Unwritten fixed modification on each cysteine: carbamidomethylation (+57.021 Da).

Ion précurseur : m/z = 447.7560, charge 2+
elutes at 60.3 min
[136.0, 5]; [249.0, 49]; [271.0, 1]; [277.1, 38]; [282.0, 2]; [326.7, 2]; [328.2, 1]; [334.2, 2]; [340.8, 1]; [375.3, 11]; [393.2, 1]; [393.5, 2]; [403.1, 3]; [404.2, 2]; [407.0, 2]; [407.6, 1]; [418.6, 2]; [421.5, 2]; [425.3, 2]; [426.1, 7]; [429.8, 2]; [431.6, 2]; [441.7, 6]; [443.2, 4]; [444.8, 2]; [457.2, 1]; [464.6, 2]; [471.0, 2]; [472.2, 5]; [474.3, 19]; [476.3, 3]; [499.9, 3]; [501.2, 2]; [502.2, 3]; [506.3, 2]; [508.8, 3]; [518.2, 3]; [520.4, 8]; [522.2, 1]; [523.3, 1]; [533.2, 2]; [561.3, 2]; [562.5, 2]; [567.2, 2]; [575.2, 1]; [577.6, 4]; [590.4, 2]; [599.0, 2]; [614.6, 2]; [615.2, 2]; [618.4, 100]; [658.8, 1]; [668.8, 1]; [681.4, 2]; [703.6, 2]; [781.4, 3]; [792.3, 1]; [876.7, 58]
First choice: LYGSVSLR [confident, 98%]
Modifications: none
Error: +0.4 ppm
Matched intensity: 59%
Bond coverage: 4 of 7
Source protein: Large ribosomal subunit protein bL9 (rplI, A0A975BK22)
Position in protein: 89-96
Observed mass: 893.497 Da
Peaks accounted for:
[136.0, 5] imm(Y); [249.0, 49] a2; [271.0, 1] unknown; [277.1, 38] b2; [282.0, 2] unknown; [326.7, 2] unknown; [328.2, 1] unknown; [334.2, 2] unknown; [340.8, 1] unknown; [375.3, 11] y3; [393.2, 1] unknown; [393.5, 2] unknown; [403.1, 3] unknown; [404.2, 2] unknown; [407.0, 2] unknown; [407.6, 1] unknown; [418.6, 2] unknown; [421.5, 2] unknown; [425.3, 2] unknown; [426.1, 7] unknown; [429.8, 2] unknown; [431.6, 2] unknown; [441.7, 6] unknown; [443.2, 4] unknown; [444.8, 2] unknown; [457.2, 1] unknown; [464.6, 2] unknown; [471.0, 2] unknown; [472.2, 5] unknown; [474.3, 19] y4; [476.3, 3] unknown; [499.9, 3] unknown; [501.2, 2] unknown; [502.2, 3] b5-18; [506.3, 2] unknown; [508.8, 3] unknown; [518.2, 3] unknown; [520.4, 8] b5; [522.2, 1] unknown; [523.3, 1] unknown; [533.2, 2] unknown; [561.3, 2] unknown; [562.5, 2] unknown; [567.2, 2] unknown; [575.2, 1] unknown; [577.6, 4] unknown; [590.4, 2] unknown; [599.0, 2] unknown; [614.6, 2] unknown; [615.2, 2] unknown; [618.4, 100] y6; [658.8, 1] unknown; [668.8, 1] unknown; [681.4, 2] unknown; [703.6, 2] unknown; [781.4, 3] y7; [792.3, 1] unknown; [876.7, 58] unknown

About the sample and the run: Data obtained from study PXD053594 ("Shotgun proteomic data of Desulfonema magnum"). The sample is from Desulfonema magnum str. Montpellier. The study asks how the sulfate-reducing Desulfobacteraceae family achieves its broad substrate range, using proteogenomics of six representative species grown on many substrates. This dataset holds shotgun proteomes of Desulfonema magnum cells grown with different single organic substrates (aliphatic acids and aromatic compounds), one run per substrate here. Recorded for this sample: material: cells; medium: p-cresol; extract: whole-cell lysate, in-solution tryptic digest (shotgun). Enzymatic digestion was performed using trypsin. The spectra were recorded on Bruker Daltonics amaZon series. Fragment masses are of low resolution, good to about 0.5 m/z.